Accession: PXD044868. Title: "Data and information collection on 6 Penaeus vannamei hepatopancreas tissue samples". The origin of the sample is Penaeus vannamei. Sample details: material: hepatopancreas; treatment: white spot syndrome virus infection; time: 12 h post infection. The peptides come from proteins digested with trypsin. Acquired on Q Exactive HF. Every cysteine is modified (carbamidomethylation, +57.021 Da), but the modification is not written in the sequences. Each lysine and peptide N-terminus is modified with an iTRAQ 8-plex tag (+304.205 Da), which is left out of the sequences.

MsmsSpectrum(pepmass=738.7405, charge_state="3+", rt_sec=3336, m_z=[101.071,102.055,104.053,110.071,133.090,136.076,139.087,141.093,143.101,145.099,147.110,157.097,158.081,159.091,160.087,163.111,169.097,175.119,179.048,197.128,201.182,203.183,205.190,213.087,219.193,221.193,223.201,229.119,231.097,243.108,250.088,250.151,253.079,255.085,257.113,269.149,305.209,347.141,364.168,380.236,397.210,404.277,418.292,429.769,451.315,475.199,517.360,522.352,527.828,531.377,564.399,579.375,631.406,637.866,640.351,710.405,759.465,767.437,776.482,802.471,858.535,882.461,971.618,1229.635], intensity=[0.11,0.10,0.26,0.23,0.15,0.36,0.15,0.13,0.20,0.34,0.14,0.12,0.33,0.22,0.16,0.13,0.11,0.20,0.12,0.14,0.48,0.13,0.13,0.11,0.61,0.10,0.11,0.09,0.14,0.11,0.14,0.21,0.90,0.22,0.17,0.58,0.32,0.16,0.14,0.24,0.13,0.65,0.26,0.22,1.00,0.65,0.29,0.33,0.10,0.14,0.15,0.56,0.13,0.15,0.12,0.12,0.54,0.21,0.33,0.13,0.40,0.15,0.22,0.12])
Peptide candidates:
- VINQVLTEMDGMGAK (confident, 99%)
Error: -0.6 ppm
Intensity explained: 32%
Peak identities: 451.315 [y1], 522.352 [y2], 579.375 [y3], 710.405 [y4], 767.437 [y5], 882.461 [y6], 404.277 [b1], 517.360 [b2], 631.406 [b3], 759.465 [b4], 858.535 [b5], 971.618 [b6], 101.071 [immonium Q], 102.055 [immonium E], 104.053 [immonium M]